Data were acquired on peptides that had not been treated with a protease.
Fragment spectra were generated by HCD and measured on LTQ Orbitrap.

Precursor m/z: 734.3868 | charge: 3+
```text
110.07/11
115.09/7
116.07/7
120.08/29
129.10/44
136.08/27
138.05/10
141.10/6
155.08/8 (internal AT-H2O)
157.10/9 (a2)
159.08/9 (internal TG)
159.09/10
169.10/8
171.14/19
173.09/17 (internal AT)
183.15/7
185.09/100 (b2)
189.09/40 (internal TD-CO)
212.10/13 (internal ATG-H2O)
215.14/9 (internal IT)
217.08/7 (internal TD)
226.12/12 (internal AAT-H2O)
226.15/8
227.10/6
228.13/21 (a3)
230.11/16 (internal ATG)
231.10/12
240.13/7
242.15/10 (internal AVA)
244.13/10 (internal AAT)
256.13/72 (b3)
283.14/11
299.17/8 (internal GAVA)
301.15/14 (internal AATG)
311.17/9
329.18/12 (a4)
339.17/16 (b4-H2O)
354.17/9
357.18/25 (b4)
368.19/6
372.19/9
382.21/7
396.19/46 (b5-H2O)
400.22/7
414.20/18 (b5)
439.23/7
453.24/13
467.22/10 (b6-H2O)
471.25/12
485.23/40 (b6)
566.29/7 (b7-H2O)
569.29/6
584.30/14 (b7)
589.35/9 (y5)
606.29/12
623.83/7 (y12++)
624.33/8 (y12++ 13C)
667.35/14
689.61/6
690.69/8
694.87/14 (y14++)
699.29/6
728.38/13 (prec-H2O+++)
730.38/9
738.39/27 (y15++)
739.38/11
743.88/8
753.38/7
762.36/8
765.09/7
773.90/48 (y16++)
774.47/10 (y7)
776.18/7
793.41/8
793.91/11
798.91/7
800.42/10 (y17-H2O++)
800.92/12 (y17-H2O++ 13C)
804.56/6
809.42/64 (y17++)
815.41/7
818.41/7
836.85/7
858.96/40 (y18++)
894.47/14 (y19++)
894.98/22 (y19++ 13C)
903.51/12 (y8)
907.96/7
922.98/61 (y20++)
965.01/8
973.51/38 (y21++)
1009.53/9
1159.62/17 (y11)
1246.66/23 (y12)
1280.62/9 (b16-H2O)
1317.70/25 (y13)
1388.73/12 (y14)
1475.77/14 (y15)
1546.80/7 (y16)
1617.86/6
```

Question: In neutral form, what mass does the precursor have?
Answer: With 1.00728 as the proton mass, (m/z − 1.00728) × 3 = 2200.139 Da.

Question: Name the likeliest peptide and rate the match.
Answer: [+42.0106]-AAATGAVAASAASGQAEGKKITDL, 99%

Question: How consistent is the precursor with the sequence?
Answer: Error in ppm: +2.3 (calculated m/z 734.3851).

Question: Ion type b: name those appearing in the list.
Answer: b2, b3, b4, b5, b6 and b7.